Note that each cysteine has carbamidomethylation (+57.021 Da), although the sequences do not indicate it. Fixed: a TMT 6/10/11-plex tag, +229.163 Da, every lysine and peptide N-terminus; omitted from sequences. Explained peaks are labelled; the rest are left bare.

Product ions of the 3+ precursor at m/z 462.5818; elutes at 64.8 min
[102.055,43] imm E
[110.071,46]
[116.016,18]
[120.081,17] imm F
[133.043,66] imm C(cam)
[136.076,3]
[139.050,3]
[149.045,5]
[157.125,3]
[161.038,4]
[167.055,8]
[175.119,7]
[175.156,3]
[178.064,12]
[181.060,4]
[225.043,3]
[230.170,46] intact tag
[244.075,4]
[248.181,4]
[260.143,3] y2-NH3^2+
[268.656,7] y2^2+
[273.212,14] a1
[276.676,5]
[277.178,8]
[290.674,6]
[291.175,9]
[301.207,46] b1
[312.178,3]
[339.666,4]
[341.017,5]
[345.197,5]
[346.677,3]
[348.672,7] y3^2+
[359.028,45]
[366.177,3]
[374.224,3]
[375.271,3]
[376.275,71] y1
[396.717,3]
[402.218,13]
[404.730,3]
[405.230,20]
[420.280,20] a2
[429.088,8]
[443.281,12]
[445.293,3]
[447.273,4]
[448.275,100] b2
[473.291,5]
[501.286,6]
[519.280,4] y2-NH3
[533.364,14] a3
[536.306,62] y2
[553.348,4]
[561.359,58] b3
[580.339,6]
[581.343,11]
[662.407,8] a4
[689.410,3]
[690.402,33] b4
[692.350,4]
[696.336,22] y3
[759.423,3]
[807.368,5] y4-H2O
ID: AFLECCK
Probability correct: 99%
Elemental formula: C55[13C]8H102N12[15N]2O16S2 | Theoretical neutral mass: 1384.7249 Da | Share of listed intensity explained: 66% | Cleavages seen: 6 of 6 | From protein: Complement C3 (C3, A0A8C0NYP3) | Position in protein: 773-779 | Protein's organism: Canis lupus | Precursor neutral mass: 1384.724 Da

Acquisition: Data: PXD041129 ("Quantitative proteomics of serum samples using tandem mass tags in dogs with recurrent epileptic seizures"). The analysed material came from Canis lupus. The sample: material: serum. The enzyme used for digestion was trypsin. For these measurements the instrument was Q Exactive.